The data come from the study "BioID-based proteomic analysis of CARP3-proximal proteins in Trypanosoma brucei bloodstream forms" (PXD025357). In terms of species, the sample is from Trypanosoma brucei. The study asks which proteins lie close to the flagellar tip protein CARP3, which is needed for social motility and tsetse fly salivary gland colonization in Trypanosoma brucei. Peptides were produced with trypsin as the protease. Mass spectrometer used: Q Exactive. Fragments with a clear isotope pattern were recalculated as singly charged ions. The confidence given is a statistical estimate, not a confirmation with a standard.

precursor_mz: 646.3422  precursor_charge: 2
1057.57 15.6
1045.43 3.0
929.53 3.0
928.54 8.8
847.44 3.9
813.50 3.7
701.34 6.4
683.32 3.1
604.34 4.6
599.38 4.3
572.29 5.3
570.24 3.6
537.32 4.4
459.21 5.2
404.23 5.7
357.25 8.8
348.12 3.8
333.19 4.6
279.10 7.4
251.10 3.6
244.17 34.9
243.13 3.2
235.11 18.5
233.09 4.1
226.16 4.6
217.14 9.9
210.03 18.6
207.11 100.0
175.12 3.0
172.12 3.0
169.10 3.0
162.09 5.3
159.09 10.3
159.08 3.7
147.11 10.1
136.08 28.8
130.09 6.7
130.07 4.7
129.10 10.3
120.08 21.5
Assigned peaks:
y1 147.11
y2 244.17
y3 357.25
y5 599.38
y7 813.50
y8 928.54
y9 1057.57
b2 235.11
y1-H2O 129.10
y1-NH3 130.09
y2-H2O 226.16
a2 207.11
internal-LE 243.13
internal-EDTL 459.21
immonium F 120.08
Interpretation: SFEDTLELLPK (prob. 99%)
Monoisotopic mass: 1290.6707 Da; Matched intensity: 62%; Bonds covered: 7 of 10; Protein match: Eukaryotic translation initiation factor 3 subunit E (Tb11.01.3420, Q383C1); Protein positions: 301-311; Organism: Trypanosoma brucei; Residues whose order the peaks leave open: S1-F2, T5-L6, E7-L8